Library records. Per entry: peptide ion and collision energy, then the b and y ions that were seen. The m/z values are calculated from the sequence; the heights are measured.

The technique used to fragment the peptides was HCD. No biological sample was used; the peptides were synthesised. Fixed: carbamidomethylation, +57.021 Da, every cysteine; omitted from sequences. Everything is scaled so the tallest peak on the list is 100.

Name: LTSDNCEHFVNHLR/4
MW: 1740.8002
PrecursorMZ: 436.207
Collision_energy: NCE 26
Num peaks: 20
175.12 40 y1
213.13 7 y3++
215.14 35 b2
288.20 11 y2
393.22 13 y6++
425.26 41 y3
442.54 24 y10+++
461.75 21 y7++
480.89 11 y11+++
509.90 91 y12+++
523.24 45 b13+++
526.28 15 y8++
539.30 18 y4
543.58 41 y13+++
606.29 36 y9++
638.37 12 y5
663.31 90 y10++
720.83 100 y11++
764.34 62 y12++
785.44 16 y6

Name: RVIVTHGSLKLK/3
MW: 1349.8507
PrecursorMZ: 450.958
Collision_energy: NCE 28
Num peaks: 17
147.11 60 y1
260.20 17 y2
353.72 35 b6++
369.26 14 b3
382.23 25 b7++
391.75 44 y7++
425.75 26 b8++
442.27 11 y8++
468.33 32 b4
482.29 19 b9++
546.34 50 b10++
569.38 100 b5
588.41 18 y5
602.88 52 b11++
645.43 85 y6
782.49 20 y7
963.57 9 b9

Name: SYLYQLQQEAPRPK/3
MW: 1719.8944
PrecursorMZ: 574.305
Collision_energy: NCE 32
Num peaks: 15
147.11 48 y1
244.17 15 y2
249.16 45 y4++
251.10 100 b2
364.19 27 b3
497.32 81 y4
568.36 51 y5
597.83 33 y10++
655.31 9 b5
679.36 54 y11++
697.40 40 y6
735.91 67 y12++
825.46 61 y7
953.52 40 y8
1066.60 48 y9

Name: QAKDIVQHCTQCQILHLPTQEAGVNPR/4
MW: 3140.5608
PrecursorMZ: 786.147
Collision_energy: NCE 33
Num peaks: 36
110.07 58 imm(H)
175.12 8 y1
200.10 2 b2
272.17 8 y2
386.21 4 y3
392.22 2 b7++
443.22 2 b4
460.75 2 b8++
485.28 3 y4
534.78 9 y10++
542.30 12 y5
558.31 2 y15+++
613.34 18 y6
654.32 4 b16+++
655.32 4 b11++
659.85 2 y12++
716.39 2 y13++
724.37 2 b18+++
735.33 8 b12++
742.38 17 y7
799.36 6 b13++
855.91 3 b14++
867.43 3 b22+++
870.44 14 y8
912.45 3 b15++
971.49 13 y9
980.98 2 b16++
981.50 3 y25+++
1031.53 2 y18++
1037.52 2 b17++
1068.54 100 y10
1111.54 2 y19++
1180.07 2 y20++
1181.63 14 y11
1318.69 8 y12
1431.77 3 y13

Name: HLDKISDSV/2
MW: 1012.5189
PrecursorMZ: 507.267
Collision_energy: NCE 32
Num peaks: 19
118.09 20 y1
205.12 62 y2
251.15 100 b2
304.18 4 b5++
320.15 4 y3
347.70 27 b6++
366.18 21 b3
405.21 50 b7++
407.18 5 y4
448.73 40 b8++
494.27 30 b4
520.26 5 y5
607.36 22 b5
648.36 12 y6
694.39 32 b6
763.38 63 y7
809.42 25 b7
876.47 44 y8
896.45 14 b8

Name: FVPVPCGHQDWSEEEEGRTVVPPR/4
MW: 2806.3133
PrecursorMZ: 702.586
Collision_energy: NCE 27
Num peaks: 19
175.12 2 y1
247.14 8 b2
441.27 2 y8++
634.83 1 y11++
684.32 3 y17+++
703.33 68 y18+++
742.87 2 y13++
756.67 2 y19+++
789.03 100 y20+++
822.05 5 y21+++
835.91 3 y14++
854.40 21 y22+++
878.41 1 b23+++
893.42 2 y15++
894.43 2 b8
957.45 3 y16++
1025.98 2 y17++
1054.49 2 y18++
1183.03 4 y20++

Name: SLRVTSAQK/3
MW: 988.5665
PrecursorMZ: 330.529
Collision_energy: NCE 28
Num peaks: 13
147.11 95 y1
179.12 23 b3++
201.12 21 b2
217.12 8 y4++
275.17 22 y2
346.21 41 y3
357.22 100 b3
395.23 72 y7++
433.24 85 y4
451.77 48 y8++
456.29 34 b4
534.29 21 y5
557.34 20 b5

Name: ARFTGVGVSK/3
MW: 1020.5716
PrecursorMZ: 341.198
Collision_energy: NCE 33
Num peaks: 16
147.11 34 y1
167.11 2 y3++
195.62 1 y4++
228.15 24 b2
234.14 97 y2
238.63 1 b4++
267.15 1 b5++
333.21 8 y3
375.21 4 b3
390.23 63 y4
476.26 6 b4
533.28 100 b5
546.32 3 y6
632.35 3 b6
689.37 4 b7
794.44 1 y8

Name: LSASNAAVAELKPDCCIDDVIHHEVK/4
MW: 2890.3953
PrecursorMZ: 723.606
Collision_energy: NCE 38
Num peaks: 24
147.11 65 y1
201.12 100 b2
246.18 30 y2
326.18 9 y8+++
375.22 19 y3
431.25 8 y7++
512.28 87 y4
544.27 9 b6
615.31 9 b7
649.34 83 y5
714.38 7 b8
762.43 29 y6
861.49 24 y7
868.89 49 y14++
932.94 27 y15++
976.52 31 y8
989.48 14 y16++
1089.52 25 y18++
1091.55 38 y9
1139.05 14 y19++
1174.57 8 y20++
1204.63 13 y10
1524.69 11 y12
1736.77 45 y14

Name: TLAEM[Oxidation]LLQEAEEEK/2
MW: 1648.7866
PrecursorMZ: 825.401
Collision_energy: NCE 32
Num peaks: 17
147.11 17 y1
215.14 100 b2
276.16 20 y2
286.18 27 b3
405.20 22 y3
415.22 15 b4
534.24 24 y4
562.25 9 b5
605.28 42 y5
675.34 14 b6
734.32 55 y6
862.38 68 y7
975.46 82 y8
1088.55 47 y9
1235.58 19 y10
1364.62 10 y11
1435.66 20 y12

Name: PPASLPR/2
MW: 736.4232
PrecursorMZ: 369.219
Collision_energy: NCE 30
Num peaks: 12
175.12 3 y1
195.11 2 b2
266.15 1 b3
272.17 6 y5++
272.17 6 y2
320.69 65 y6++
353.18 1 b4
385.26 3 y3
466.27 2 b5
472.29 33 y4
543.32 46 y5
640.38 100 y6

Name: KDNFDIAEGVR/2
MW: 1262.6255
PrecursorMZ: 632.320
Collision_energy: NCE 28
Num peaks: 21
175.12 17 y1
244.13 22 b2
274.19 2 y2
331.21 29 y3
358.17 8 b3
453.74 1 y8++
460.25 11 y4
467.22 1 b8++
505.24 8 b4
531.29 47 y5
620.27 30 b5
644.37 63 y6
733.35 9 b6
759.40 63 y7
804.39 4 b7
906.47 32 y8
933.43 9 b8
990.45 3 b9
1020.51 61 y9
1089.52 5 b10
1135.54 100 y10

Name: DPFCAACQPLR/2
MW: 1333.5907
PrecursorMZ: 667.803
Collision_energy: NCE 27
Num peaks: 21
175.12 13 y1
213.09 34 b2
288.20 2 y2
337.18 1 y5++
360.16 35 b3
385.26 40 y3
488.23 10 y8++
513.31 16 y4
520.19 22 b4
561.76 13 y9++
591.22 18 b5
610.29 28 y10++
662.26 15 b6
673.35 43 y5
744.38 71 y6
815.42 100 y7
822.29 5 b7
950.35 7 b8
975.45 92 y8
1122.52 33 y9
1160.49 2 b10